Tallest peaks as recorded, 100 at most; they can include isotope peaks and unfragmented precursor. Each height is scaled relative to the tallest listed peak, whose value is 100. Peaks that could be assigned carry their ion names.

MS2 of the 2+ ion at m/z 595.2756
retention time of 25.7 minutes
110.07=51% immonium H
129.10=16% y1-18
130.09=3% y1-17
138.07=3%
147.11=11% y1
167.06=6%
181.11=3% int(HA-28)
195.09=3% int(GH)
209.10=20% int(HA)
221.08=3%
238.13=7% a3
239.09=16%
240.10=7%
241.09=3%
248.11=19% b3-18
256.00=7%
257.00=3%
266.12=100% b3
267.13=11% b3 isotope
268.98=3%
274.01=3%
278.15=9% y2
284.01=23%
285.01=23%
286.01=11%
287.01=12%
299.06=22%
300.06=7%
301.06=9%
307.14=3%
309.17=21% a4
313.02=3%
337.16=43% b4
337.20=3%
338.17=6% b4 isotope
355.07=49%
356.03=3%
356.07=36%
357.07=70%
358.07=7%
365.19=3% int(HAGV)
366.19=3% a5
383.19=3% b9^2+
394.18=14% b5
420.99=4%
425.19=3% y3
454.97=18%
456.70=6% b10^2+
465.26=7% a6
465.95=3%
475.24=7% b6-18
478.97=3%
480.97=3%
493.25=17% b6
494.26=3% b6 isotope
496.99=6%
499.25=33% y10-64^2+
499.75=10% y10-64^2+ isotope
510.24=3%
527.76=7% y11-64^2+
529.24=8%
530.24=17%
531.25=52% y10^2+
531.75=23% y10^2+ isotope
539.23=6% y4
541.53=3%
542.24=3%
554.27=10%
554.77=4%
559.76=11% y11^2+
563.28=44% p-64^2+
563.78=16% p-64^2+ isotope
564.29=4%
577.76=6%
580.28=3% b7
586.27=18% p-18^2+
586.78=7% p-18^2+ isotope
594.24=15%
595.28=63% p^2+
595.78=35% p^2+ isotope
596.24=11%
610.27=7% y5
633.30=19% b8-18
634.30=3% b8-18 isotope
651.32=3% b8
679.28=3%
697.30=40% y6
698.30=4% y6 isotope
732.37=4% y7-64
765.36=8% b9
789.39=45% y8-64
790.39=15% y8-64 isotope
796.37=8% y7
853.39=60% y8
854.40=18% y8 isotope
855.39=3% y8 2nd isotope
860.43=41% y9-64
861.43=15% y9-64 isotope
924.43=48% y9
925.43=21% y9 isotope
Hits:
#1 AGHAGVSANM[Oxidation]MK | near certain
Mods: oxidation on M10
Monoisotopic mass: 1188.5380 Da
Order not shown by the fragments: none

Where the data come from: Species sampled: Homo sapiens. The fragmentation method was HCD.